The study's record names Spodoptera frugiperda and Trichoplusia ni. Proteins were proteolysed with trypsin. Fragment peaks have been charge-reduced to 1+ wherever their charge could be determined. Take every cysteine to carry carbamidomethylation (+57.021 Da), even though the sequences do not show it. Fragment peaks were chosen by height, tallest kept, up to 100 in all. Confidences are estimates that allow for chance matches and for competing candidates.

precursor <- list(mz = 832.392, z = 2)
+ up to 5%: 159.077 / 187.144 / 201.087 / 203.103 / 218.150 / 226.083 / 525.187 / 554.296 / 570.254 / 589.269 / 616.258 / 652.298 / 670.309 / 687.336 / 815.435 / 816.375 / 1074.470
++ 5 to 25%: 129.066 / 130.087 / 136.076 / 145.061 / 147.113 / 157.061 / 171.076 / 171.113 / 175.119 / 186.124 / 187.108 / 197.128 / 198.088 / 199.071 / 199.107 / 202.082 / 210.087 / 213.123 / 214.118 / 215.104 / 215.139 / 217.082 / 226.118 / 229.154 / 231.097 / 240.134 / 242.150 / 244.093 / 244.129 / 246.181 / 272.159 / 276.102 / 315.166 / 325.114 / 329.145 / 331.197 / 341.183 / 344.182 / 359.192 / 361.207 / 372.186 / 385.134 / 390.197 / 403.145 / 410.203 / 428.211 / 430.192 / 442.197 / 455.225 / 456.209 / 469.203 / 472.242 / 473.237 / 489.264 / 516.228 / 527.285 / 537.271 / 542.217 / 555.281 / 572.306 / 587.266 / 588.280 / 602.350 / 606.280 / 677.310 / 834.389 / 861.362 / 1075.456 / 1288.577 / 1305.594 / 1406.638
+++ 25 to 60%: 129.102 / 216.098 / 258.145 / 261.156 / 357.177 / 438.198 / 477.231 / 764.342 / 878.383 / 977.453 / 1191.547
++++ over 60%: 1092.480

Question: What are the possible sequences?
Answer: SGLTNVDVNSAESENK
P(correct): 99%
Alternative assignments: -

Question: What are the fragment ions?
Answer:
  129.102 y1-H2O
  130.087 y1-NH3
  145.061 b2
  147.113 y1
  159.077 int(SA)
  171.113 int(GL)
  186.124 int(NV-CO)
  187.108 int(VD-CO)
  187.144 int(LT-CO)
  197.128 int(LT-H2O)
  198.088 int(TN-H2O)
  199.071 int(ES-H2O)
  201.087 int(AE)
  202.082 int(NS)
  214.118 int(NV)
  215.104 int(VD)
  215.139 int(LT)
  216.098 int(TN)
  217.082 int(ES)
  226.083 int(EN-H2O)
  240.134 b3-H2O
  244.093 int(EN)
  244.129 y2-NH3
  258.145 b3
  261.156 y2
  272.159 int(GLT)
  315.166 int(TNV)
  329.145 int(NVD)
  331.197 a4
  341.183 b4-H2O
  359.192 b4
  372.186 y3-H2O
  390.197 y3
  428.211 int(NVDV)
  430.192 int(TNVD)
  455.225 b5-H2O
  456.209 b5-NH3
  473.237 b5
  477.231 y4
  554.296 b6-H2O
  555.281 b6-NH3
  572.306 b6
  670.309 b7-NH3
  677.310 y6
  687.336 b7
  764.342 y7
  861.362 y8-NH3
  878.383 y8
  977.453 y9
  1074.470 y10-H2O
  1075.456 y10-NH3
  1092.480 y10
  1191.547 y11
  1288.577 y12-NH3
  1305.594 y12
  1406.638 y13

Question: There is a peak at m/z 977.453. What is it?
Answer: m/z 977.453 is assigned as y9, that is, the last 9 residues (VNSAESENK), charge 1+.

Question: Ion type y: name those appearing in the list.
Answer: y1, y2, y3, y4, y6, y7, y8, y9, y10, y11, y12 and y13.